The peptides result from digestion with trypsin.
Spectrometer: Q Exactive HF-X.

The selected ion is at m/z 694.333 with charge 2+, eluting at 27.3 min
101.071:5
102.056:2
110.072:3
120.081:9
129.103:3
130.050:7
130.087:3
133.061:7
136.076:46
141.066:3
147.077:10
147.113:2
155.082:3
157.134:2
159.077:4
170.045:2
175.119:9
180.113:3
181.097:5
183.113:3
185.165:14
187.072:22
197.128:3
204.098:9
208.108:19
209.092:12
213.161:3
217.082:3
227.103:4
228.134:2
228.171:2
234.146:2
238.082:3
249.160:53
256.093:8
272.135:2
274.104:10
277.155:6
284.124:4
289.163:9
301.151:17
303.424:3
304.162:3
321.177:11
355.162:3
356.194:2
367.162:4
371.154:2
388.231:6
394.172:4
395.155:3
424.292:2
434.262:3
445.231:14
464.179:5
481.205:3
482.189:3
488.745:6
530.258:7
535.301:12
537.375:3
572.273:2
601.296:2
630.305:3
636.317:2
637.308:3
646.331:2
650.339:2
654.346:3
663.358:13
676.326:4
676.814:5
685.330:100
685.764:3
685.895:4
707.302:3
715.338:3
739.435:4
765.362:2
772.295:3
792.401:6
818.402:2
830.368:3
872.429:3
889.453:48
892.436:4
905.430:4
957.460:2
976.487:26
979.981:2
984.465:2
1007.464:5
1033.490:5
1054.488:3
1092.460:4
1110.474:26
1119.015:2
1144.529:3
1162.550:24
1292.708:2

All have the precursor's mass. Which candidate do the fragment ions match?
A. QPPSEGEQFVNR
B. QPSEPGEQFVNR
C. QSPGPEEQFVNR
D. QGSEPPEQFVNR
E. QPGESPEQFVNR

Option E: QPGESPEQFVNR. Totals of matched b and y ions: 8 for A, 8 for B, 7 for C, 9 for D and 12 for E.

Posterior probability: 98%
Ion assignments: a1 101.071 | imm(E) 102.056 | imm(F) 120.081 | PG internal 155.082 | GE-CO internal 159.077 | y1 175.119 | GE internal 187.072 | b2-H2O 208.108 | b2-NH3 209.092 | ES internal 217.082 | PE internal 227.103 | GES-H2O internal 256.093 | y2-NH3 272.135 | GES internal 274.104 | PGE internal 284.124 | y2 289.163 | PEQ internal 355.162 | PGES internal 371.154 | y3 388.231 | b4-H2O 394.172 | b4-NH3 395.155 | y7++ 445.231 | b5-H2O 481.205 | b5-NH3 482.189 | y8++ 488.745 | y4 535.301 | PEQFV internal 601.296 | y11++ 630.305 | y5-NH3 646.331 | y5 663.358 | precursor-H2O++ 685.330 | b7-H2O 707.302 | PEQFVN internal 715.338 | y6 792.401 | y7-NH3 872.429 | y7 889.453 | y8 976.487 | y10-H2O 1144.529 | y10 1162.550